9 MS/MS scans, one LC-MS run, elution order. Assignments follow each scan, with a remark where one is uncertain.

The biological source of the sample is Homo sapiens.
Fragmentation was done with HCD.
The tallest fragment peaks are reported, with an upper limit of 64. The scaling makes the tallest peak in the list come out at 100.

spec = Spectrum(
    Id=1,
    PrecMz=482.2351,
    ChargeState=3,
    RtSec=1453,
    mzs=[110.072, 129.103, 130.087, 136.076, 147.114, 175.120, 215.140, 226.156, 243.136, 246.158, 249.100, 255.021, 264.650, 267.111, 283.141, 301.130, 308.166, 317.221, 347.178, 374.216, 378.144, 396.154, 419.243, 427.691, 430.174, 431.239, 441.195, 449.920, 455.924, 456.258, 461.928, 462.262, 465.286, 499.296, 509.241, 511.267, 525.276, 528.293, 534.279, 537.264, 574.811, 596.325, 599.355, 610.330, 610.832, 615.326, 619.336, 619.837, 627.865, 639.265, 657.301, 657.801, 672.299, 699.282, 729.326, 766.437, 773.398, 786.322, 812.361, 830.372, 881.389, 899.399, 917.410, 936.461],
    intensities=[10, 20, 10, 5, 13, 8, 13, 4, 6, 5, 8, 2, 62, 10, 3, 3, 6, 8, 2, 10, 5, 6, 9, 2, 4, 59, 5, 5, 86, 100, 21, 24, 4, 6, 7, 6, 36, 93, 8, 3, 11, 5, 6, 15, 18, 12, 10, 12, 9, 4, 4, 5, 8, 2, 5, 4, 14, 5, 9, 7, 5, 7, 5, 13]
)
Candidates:
* LEEHYGTSPGQAR 99%
Mods: none | Bonds covered: 11 of 12 | Measured neutral mass: 1443.683 Da
Peak labels: 110.072 [immonium H], 136.076 [immonium Y], 175.120 [y1], 215.140 [a2], 243.136 [b2], 246.158 [y2], 249.100 [int. EH-H2O], 264.650 [y5++], 267.111 [int. EH], 283.141 [int. PGQ], 301.130 [int. HY], 308.166 [y6++], 374.216 [y3], 378.144 [int. EEH-H2O], 396.154 [int. EEH], 430.174 [int. EHY], 431.239 [y4], 509.241 [b4], 511.267 [y5-NH3], 528.293 [y5], 537.264 [y10++], 615.326 [y6], 657.301 [y12-H2O++], 657.801 [y12-NH3++], 672.299 [b5], 729.326 [b6], 773.398 [y8], 812.361 [b7-H2O], 830.372 [b7], 899.399 [b8-H2O], 917.410 [b8], 936.461 [y9]

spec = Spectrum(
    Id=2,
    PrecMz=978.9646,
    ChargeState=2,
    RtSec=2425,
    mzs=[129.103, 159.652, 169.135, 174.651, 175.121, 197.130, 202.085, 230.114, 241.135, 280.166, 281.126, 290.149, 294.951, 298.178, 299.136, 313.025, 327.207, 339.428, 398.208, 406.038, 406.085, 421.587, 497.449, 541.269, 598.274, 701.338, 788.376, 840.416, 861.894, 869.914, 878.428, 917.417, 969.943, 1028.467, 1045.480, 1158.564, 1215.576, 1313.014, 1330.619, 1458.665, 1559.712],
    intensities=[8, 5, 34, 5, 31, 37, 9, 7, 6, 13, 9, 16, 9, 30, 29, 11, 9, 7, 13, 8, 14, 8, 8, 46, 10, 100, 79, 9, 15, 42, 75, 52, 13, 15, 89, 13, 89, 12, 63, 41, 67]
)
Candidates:
* NSPVTQDGIQESPWQDR 99%
Mods: none | Bonds covered: 13 of 16 | Measured neutral mass: 1955.915 Da
Peak labels: 169.135 [int. PV-CO], 175.121 [y1], 197.130 [int. PV], 202.085 [b2], 230.114 [int. TQ], 280.166 [int. PVT-H2O], 281.126 [b3-H2O], 290.149 [y2], 298.178 [int. PVT], 299.136 [b3], 398.208 [b4], 541.269 [int. PVTQD], 701.338 [y5], 788.376 [y6], 869.914 [y15-NH3++], 878.428 [y15++], 917.417 [y7], 969.943 [precursor-H2O++], 1028.467 [y8-NH3], 1045.480 [y8], 1158.564 [y9], 1215.576 [y10], 1330.619 [y11], 1458.665 [y12], 1559.712 [y13]

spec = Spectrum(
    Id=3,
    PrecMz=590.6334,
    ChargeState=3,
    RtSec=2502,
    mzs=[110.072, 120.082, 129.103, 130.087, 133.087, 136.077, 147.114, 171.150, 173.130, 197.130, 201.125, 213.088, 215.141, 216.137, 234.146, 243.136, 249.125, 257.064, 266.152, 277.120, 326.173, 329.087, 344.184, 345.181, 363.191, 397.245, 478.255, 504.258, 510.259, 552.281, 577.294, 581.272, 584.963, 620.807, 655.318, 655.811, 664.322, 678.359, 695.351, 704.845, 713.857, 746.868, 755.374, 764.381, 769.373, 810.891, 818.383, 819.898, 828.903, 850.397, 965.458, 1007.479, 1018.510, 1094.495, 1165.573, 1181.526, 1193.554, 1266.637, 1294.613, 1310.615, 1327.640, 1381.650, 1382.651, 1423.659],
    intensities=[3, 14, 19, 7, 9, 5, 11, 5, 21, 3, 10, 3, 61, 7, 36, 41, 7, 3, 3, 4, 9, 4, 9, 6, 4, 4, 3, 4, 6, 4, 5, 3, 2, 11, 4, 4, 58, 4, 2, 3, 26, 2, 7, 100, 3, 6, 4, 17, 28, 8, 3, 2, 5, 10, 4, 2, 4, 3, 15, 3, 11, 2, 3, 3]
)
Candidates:
* LETVSSFRPNEFESK 99%
Mods: none | Bonds covered: 12 of 14 | Measured neutral mass: 1768.878 Da
Peak labels: 120.082 [immonium F], 129.103 [y1-H2O], 130.087 [y1-NH3], 147.114 [y1], 173.130 [int. TV-CO], 201.125 [int. TV], 215.141 [a2], 216.137 [y2-H2O], 234.146 [y2], 243.136 [b2], 249.125 [int. EF-CO], 277.120 [int. EF], 326.173 [b3-H2O], 344.184 [b3], 345.181 [y3-H2O], 363.191 [y3], 510.259 [y4], 577.294 [y9++], 584.963 [precursor-NH3+++], 620.807 [y10++], 655.318 [y11-H2O++], 655.811 [y11-NH3++], 664.322 [y11++], 695.351 [b12-H2O++], 704.845 [y12-H2O++], 713.857 [y12++], 755.374 [y13-H2O++], 764.381 [b7], 819.898 [y14-H2O++], 828.903 [y14++], 850.397 [y7], 1310.615 [y11-NH3], 1327.640 [y11]

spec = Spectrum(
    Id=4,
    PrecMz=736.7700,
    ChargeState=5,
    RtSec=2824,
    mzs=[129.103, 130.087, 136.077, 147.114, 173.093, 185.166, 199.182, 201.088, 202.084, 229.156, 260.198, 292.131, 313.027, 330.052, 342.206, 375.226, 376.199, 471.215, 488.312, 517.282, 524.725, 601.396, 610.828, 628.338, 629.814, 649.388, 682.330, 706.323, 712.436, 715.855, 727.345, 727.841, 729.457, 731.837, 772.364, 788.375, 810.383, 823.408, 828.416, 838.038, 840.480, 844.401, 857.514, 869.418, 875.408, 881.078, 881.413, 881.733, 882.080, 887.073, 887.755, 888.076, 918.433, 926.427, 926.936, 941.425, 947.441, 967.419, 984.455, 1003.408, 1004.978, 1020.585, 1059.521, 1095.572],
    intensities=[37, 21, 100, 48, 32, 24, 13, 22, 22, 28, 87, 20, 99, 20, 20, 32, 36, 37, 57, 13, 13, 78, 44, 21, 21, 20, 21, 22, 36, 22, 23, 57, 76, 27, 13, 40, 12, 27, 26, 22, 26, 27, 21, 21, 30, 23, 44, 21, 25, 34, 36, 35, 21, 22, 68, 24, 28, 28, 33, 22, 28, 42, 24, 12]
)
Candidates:
* [Acetyl]-QISALEEEIC[Carbamidomethyl]QIWGETKC[Carbamidomethyl]QNAEYKQLLDIK 60%
Measured neutral mass: 3678.814 Da
Peak labels: 129.103 [y1-H2O], 130.087 [y1-NH3], 136.077 [immonium Y], 147.114 [y1], 260.198 [y2], 342.206 [int. LLD], 375.226 [y3], 488.312 [y4], 601.396 [y5], 712.436 [y6-NH3], 729.457 [y6], 984.455 [b24+++]

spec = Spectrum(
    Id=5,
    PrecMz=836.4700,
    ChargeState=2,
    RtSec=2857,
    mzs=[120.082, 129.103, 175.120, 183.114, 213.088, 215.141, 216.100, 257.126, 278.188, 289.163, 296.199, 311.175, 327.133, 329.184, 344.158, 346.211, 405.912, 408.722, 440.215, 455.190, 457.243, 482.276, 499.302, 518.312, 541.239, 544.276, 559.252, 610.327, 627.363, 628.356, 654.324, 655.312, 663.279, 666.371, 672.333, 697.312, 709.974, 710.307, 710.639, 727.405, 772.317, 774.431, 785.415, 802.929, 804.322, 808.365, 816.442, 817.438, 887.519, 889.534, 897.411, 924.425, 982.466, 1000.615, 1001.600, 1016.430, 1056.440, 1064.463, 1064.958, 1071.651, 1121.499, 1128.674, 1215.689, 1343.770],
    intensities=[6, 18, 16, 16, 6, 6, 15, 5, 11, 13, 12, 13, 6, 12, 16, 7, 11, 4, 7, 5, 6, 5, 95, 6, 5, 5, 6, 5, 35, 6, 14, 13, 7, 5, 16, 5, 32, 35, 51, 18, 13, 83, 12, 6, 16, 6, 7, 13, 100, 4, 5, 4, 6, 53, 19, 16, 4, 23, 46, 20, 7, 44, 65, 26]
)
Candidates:
* ISQQSGAIIFQPINR 99%
Mods: none | Bonds covered: 11 of 14 | Measured neutral mass: 1670.925 Da
Peak labels: 120.082 [immonium F], 175.120 [y1], 183.114 [b2-H2O], 216.100 [int. SQ], 257.126 [int. QQ], 289.163 [y2], 311.175 [b3-H2O], 329.184 [b3], 344.158 [int. SQQ], 440.215 [b4-NH3], 457.243 [b4], 482.276 [y4-NH3], 499.302 [y4], 544.276 [b5], 610.327 [y5-NH3], 627.363 [y5], 654.324 [b7-H2O], 655.312 [b7-NH3], 672.333 [b7], 727.405 [y13-H2O++], 774.431 [y6], 785.415 [b8], 887.519 [y7], 1000.615 [y8], 1071.651 [y9], 1128.674 [y10], 1215.689 [y11], 1343.770 [y12]

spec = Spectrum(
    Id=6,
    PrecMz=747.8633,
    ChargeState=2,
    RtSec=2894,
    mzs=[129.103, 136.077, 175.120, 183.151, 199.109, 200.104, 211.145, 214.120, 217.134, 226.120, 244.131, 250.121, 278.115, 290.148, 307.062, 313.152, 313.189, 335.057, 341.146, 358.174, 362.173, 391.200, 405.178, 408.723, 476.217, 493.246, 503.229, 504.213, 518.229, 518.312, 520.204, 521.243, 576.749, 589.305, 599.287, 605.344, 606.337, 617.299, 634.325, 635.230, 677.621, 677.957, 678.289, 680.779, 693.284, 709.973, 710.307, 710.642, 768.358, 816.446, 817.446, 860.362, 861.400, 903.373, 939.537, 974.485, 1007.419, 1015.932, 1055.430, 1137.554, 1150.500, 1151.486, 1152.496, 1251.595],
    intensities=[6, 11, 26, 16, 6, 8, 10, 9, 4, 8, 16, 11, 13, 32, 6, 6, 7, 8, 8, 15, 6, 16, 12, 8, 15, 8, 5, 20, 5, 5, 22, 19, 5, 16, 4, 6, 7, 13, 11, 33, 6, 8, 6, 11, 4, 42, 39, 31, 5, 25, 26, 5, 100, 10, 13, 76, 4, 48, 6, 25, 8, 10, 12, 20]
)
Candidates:
* SGVNYLILDDDDR 99%
Mods: none | Bonds covered: 9 of 12 | Measured neutral mass: 1493.712 Da
Peak labels: 136.077 [immonium Y], 175.120 [y1], 214.120 [int. VN], 226.120 [b3-H2O], 244.131 [b3], 250.121 [int. NY-CO], 278.115 [int. NY], 290.148 [y2], 341.146 [b4-NH3], 358.174 [b4], 391.200 [int. NYL], 405.178 [y3], 493.246 [a5], 503.229 [b5-H2O], 504.213 [b5-NH3], 520.204 [y4], 521.243 [b5], 617.299 [b6-NH3], 634.325 [b6], 635.230 [y5], 861.400 [y7], 974.485 [y8], 1137.554 [y9], 1251.595 [y10]

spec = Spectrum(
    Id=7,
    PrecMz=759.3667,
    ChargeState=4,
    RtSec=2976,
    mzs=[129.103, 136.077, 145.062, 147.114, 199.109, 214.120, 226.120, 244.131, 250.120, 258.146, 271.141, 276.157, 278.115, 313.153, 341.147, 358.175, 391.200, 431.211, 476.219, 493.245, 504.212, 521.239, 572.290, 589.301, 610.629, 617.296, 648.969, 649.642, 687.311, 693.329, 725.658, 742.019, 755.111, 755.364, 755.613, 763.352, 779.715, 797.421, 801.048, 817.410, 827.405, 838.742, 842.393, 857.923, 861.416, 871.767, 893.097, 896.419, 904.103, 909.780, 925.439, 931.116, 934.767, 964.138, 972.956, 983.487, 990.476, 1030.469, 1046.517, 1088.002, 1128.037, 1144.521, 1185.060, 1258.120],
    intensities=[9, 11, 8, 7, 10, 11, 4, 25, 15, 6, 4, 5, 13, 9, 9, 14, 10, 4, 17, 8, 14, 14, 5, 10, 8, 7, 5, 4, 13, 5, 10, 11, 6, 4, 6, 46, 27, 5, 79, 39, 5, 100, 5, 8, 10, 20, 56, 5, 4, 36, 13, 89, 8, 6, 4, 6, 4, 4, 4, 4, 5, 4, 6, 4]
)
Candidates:
* SGVNYLILDDDDRERPWEPAAAQM[Oxidation]EK 99%
Mods: oxidation on M24 | Bonds covered: 15 of 25 | Measured neutral mass: 3033.438 Da
Peak labels: 129.103 [y1-H2O], 136.077 [immonium Y], 145.062 [b2], 147.114 [y1], 214.120 [int. VN], 226.120 [b3-H2O], 244.131 [b3], 250.120 [int. NY-CO], 258.146 [y2-H2O], 271.141 [int. GVN], 276.157 [y2], 278.115 [int. NY], 341.147 [b4-NH3], 358.175 [b4], 391.200 [int. NYL], 431.211 [y8++], 493.245 [a5], 504.212 [b5-NH3], 521.239 [b5], 572.290 [y14+++], 610.629 [y15+++], 617.296 [b6-NH3], 648.969 [y16+++], 687.311 [y17+++], 693.329 [y6], 725.658 [y18+++], 755.111 [precursor-NH3++++], 755.364 [precursor-NH3++++ 13C], 755.613 [precursor-NH3++++ 13C2], 763.352 [y19+++], 797.421 [y8-CH4SO], 801.048 [y20+++], 838.742 [y21+++], 857.923 [y14++], 861.416 [y8], 893.097 [y22+++], 931.116 [y23+++], 964.138 [y24+++], 972.956 [y16++], 1030.469 [y17++], 1144.521 [y19++]

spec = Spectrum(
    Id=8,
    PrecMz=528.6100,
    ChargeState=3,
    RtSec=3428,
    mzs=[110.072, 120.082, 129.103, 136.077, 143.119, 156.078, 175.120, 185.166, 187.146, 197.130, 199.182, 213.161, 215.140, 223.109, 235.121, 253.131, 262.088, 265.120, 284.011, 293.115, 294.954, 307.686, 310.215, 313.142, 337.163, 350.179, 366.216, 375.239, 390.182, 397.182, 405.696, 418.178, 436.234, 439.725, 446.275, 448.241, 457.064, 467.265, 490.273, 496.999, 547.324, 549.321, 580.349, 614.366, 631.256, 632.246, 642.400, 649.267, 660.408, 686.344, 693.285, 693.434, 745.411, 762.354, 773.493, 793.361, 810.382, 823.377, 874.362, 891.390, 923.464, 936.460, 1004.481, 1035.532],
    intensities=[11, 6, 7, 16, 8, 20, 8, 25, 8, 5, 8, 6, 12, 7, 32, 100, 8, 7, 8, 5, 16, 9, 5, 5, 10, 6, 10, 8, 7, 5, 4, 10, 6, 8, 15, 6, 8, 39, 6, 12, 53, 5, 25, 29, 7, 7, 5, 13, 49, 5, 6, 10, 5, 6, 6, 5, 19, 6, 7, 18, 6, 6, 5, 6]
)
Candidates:
* NM[Oxidation]GVSSGLELITLPH 80%
* NM[Oxidation]GVSSGLELLTLPH 15%
Measured neutral mass: 1582.808 Da
Peak labels under the best match: 110.072 [immonium H], 156.078 [y1], 235.121 [y2-H2O], 253.131 [y2], 262.088 [b2], 366.216 [y3], 390.182 [a4], 418.178 [b4], 467.265 [y4], 580.349 [y5], 631.256 [b7-H2O], 649.267 [b7], 693.434 [y6], 762.354 [b8], 874.362 [b9-NH3], 891.390 [b9], 1004.481 [b10]

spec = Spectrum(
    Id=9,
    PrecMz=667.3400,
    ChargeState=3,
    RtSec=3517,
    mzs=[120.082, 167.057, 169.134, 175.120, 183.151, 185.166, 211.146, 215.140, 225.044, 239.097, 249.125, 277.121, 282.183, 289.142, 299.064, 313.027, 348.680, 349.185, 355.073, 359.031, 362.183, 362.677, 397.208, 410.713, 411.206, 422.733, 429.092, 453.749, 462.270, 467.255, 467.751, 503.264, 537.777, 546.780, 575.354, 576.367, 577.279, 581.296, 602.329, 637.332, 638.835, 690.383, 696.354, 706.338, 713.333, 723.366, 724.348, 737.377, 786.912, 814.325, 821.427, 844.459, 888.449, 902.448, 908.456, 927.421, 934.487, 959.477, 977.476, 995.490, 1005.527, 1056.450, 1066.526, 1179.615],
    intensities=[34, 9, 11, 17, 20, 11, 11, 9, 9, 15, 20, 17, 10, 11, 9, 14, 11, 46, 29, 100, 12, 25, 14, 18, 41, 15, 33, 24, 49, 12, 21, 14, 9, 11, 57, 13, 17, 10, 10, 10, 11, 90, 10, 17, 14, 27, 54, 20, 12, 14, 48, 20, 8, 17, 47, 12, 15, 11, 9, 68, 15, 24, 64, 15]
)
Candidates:
* PVN[Deamidated]HQFPLASSMDLLSSR 60%
* PVNHQ[Deamidated]FPLASSMDLLSSR 35%
Measured neutral mass: 1998.998 Da
Peak labels under the best match: 120.082 [immonium F], 169.134 [a2], 175.120 [y1], 183.151 [int. PL-CO], 211.146 [int. PL], 282.183 [int. PLA], 289.142 [b5++], 349.185 [y3], 362.677 [b6++], 411.206 [b7++], 462.270 [y4], 467.751 [b8++], 503.264 [b9++], 537.777 [b10-H2O++], 546.780 [b10++], 575.354 [y5], 577.279 [b5], 581.296 [b11-H2O++], 638.835 [y12++], 690.383 [y6], 696.354 [a6], 706.338 [b6-H2O], 713.333 [b13++], 724.348 [b6], 821.427 [y7], 902.448 [y16++], 908.456 [y8], 934.487 [b8], 977.476 [y9-H2O], 995.490 [y9], 1005.527 [b9], 1066.526 [y10], 1179.615 [y11]